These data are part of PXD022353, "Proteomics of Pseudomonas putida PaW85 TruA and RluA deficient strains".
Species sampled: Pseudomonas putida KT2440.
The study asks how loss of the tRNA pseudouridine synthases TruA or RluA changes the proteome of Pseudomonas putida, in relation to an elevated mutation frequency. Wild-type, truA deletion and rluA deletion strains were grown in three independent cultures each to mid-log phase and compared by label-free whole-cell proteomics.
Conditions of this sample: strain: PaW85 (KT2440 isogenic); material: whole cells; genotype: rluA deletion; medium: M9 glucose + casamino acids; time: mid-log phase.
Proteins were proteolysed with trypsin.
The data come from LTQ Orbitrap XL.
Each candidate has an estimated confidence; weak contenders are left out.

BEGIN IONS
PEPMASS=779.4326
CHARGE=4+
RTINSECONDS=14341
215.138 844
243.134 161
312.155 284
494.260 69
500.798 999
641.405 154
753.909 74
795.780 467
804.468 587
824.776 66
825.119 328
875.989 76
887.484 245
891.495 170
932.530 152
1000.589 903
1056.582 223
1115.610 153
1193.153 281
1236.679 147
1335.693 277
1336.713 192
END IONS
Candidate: ELSLSLSPEALDKLIAVGYDPVYGARPLK
Confidence: highly likely
Alternatives: n/a
Formula: C143H232N34O43
Calculated monoisotopic mass: 3113.7013 Da
Precursor error: +0.0 ppm
Matched intensity: 83%
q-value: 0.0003
Measured neutral mass: 3113.701 Da
Order not shown by the fragments: E1-L2, S3-L4, S5-L6, P8-V17, G18-Y19, P21-V22, G24-K29
Assignments: a_2 = 215.14 | b_2 = 243.13 | b_3-H2O = 312.16 | y_9^2 = 500.80 | y_6 = 641.41 | y_22^3 = 795.78 | y_7 = 804.47 | y_23^3 = 824.78 | y_25^3 = 891.50 | y_9 = 1000.59 | y_10 = 1115.61 | y_22^2 = 1193.15 | y_23^2 = 1236.68 | y_12 = 1335.69 | y_25^2 = 1336.71